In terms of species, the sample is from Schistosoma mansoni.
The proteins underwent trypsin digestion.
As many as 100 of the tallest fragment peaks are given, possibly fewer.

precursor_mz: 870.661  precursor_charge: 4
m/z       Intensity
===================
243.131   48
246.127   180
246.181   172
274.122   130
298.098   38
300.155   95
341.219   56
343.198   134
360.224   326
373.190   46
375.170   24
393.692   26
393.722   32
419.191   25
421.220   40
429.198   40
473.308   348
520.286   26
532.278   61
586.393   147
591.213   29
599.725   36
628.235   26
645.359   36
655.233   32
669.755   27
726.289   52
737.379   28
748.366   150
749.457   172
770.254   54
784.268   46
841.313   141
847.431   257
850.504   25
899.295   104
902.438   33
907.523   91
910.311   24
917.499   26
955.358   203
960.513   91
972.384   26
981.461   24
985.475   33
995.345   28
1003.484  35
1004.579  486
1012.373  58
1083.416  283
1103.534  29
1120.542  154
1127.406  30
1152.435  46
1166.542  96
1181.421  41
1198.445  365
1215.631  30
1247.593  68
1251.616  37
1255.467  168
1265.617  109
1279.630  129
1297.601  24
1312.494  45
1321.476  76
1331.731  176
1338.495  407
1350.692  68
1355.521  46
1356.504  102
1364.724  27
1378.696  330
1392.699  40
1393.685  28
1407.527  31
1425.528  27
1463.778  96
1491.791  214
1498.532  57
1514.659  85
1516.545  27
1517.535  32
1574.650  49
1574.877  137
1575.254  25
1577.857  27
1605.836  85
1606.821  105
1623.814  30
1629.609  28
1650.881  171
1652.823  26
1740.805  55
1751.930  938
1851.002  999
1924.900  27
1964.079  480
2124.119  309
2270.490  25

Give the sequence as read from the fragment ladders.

Precursor neutral mass is 3478.615 Da (m/z 870.661, charge state 4+).

y-ion series, C-terminus onward, starting at 19.018 (water plus a proton):
y2 246.181: +227.163 = possibly K + V
y3 360.224: +114.043 = N
y4 473.308: +113.084 = L/I
y5 586.393: +113.085 = L/I
y6 749.457: +163.064 = Y
y7 850.504: +101.047 = T
y8 907.523: +57.019 = G
y9 1004.579: +97.056 = P
y(n) 1331.731: +327.152 = a gap (residues unknown)
y(n) 1650.881: +319.150 = possibly R + Y
y(n) 1751.930: +101.049 = T
y(n) 1851.002: +99.072 = V
y(n) 1964.079: +113.077 = L/I
y(n) 2124.119: +160.040 = C(+57.02)
From the final y ion to the full peptide (MH+): 1355.50 = a gap (residues unknown)

b-ion series, N-terminus onward, starting at 1.007 (a proton):
b(n) 300.155: +299.148 = possibly L/I + W
b(n) 429.198: +129.043 = E
b(n) 726.289: +297.091 = possibly C(+57.02) + H
b(n) 841.313: +115.024 = D
b(n) 955.358: +114.045 = N
b(n) 1083.416: +128.058 = Q
b(n) 1198.445: +115.029 = D
b(n) 1255.467: +57.022 = G
b(n) 1356.504: +101.037 = T
b(n) 1516.545: +160.041 = C(+57.02)

Together the steps give [gap 299.148]E[gap 297.091]DNQDGTC[Carbamidomethyl]LVT[gap 319.150][gap 327.152]PGTYLLN[gap 227.163], with each open stretch written as its mass. L = Leu or Ile.

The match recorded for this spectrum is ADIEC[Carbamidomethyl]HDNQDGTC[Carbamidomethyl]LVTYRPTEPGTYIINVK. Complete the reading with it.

- ADI: calculated 299.148, observed 299.148
- C[Carbamidomethyl]H: calculated 297.090, observed 297.091
- YR: calculated 319.164, observed 319.150
- PTE: calculated 327.143, observed 327.152
- VK: calculated 227.163, observed 227.163
Whole peptide: calculated 3478.613 Da, measured 3478.615.

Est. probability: 99%
Annotation:
* 246.181 = y2
* 360.224 = y3
* 473.308 = y4
* 586.393 = y5
* 749.457 = y6
* 850.504 = y7
* 907.523 = y8
* 1004.579 = y9
* 1331.731 = y12
* 1650.881 = y14
* 1751.930 = y15
* 1851.002 = y16
* 1964.079 = y17
* 2124.119 = y18
* 300.155 = b3
* 429.198 = b4
* 726.289 = b6
* 841.313 = b7
* 955.358 = b8
* 1083.416 = b9
* 1198.445 = b10
* 599.725 = b10^2
* 1255.467 = b11
* 628.235 = b11^2
* 1356.504 = b12
* 1516.545 = b13
* 343.198 = y3-17
* 917.499 = y16-17^2
* 1181.421 = b10-17
* 591.213 = b10-17^2
* 1338.495 = b12-18
* 669.755 = b12-18^2
* 1498.532 = b13-18
* 246.127 = internal C[Carbamidomethyl]L-28
* 274.122 = internal C[Carbamidomethyl]L
* 298.098 = internal C[Carbamidomethyl]H
* 341.219 = internal IIN
* 373.190 = internal C[Carbamidomethyl]LV
* 375.170 = internal TC[Carbamidomethyl]L
* 419.191 = internal PGTY
* 421.220 = internal TYR
* 520.286 = internal VTYR
* 532.278 = internal PGTYI
* 645.359 = internal PGTYII
* 1517.535 = b13 iso1